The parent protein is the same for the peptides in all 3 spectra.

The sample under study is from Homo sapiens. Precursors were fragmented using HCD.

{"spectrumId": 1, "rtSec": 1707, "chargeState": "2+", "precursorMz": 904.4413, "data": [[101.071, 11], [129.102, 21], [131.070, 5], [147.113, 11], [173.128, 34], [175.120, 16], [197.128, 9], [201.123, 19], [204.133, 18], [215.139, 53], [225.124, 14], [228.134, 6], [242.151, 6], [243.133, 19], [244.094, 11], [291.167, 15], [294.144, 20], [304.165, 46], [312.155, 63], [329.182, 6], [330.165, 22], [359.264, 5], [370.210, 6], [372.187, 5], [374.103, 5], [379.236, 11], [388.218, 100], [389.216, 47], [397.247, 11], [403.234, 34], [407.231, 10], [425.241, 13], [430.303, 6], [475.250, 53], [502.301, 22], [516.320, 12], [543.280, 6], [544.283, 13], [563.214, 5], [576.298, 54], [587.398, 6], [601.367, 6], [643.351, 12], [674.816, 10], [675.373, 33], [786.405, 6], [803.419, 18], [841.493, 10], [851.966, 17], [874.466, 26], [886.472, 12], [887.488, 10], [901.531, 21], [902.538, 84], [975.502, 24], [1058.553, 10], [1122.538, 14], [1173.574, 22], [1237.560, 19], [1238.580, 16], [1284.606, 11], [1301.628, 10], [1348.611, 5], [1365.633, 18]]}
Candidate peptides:
* EISIQDM[+15.9949]TAQVTSPSGK | 99%
Labelled peaks: 101.071 immonium Q; 129.102 y1-H2O; 147.113 y1; 173.128 IS-CO internal; 201.123 IS internal; 204.133 y2; 215.139 a2; 225.124 b2-H2O; 228.134 QV internal; 242.151 IQ internal; 243.133 b2; 244.094 QD internal; 291.167 y3; 312.155 b3-H2O; 329.182 SIQ internal; 330.165 b3; 370.210 y4-H2O; 388.218 y4; 425.241 b4-H2O; 475.250 y5; 576.298 y6; 674.816 y13-NH3^2+; 675.373 y7; 786.405 y8-NH3; 803.419 y8; 874.466 y9; 975.502 y10; 1122.538 y11; 1173.574 y12-CH4SO; 1237.560 y12; 1301.628 y13-CH4SO; 1348.611 y13-NH3; 1365.633 y13

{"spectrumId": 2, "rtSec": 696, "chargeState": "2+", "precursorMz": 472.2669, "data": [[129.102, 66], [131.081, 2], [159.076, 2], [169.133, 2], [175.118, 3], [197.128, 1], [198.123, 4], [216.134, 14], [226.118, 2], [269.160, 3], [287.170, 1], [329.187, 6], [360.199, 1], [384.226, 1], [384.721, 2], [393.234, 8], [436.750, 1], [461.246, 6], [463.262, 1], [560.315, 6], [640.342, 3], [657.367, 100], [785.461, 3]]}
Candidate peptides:
* ASKPVTNAR | 99%
Labelled peaks: 131.081 a2; 159.076 b2; 169.133 PV-CO internal; 175.118 y1; 197.128 PV internal; 198.123 SK-H2O internal; 216.134 SK internal; 269.160 b3-H2O; 287.170 b3; 329.187 y6^2+; 360.199 y3; 384.226 b4; 384.721 y7-NH3^2+; 393.234 y7^2+; 436.750 y8^2+; 461.246 y4; 463.262 prec-H2O^2+; 560.315 y5; 640.342 y6-NH3; 657.367 y6; 785.461 y7

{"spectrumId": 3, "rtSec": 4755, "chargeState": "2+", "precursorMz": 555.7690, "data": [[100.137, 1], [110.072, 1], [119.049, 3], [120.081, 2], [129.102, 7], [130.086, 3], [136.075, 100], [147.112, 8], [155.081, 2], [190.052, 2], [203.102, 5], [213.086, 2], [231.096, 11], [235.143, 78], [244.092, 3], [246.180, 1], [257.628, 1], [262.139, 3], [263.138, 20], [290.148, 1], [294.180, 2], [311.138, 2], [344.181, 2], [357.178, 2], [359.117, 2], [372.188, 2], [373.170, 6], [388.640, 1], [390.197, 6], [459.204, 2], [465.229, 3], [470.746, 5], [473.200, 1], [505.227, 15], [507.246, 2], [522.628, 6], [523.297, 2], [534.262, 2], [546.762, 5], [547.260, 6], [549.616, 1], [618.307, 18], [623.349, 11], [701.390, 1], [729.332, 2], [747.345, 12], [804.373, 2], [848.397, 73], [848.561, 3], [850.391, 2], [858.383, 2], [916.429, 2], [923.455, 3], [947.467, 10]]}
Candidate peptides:
* YVTEIDQDK | 99%
Labelled peaks: 129.102 y1-H2O; 130.086 y1-NH3; 136.075 immonium Y; 147.112 y1; 203.102 TE-CO internal; 213.086 TE-H2O internal; 231.096 TE internal; 235.143 a2; 244.092 DQ internal; 262.139 y2; 263.138 b2; 344.181 TEI internal; 357.178 IDQ internal; 359.117 DQD internal; 372.188 y3-H2O; 373.170 y3-NH3; 390.197 y3; 459.204 TEID internal; 465.229 y8-H2O^2+; 505.227 y4; 546.762 prec-H2O^2+; 547.260 prec-H2O^2+ iso1; 618.307 y5; 729.332 y6-H2O; 747.345 y6; 848.397 y7; 947.467 y8

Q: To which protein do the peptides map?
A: Filamin-A (FLNA, P21333).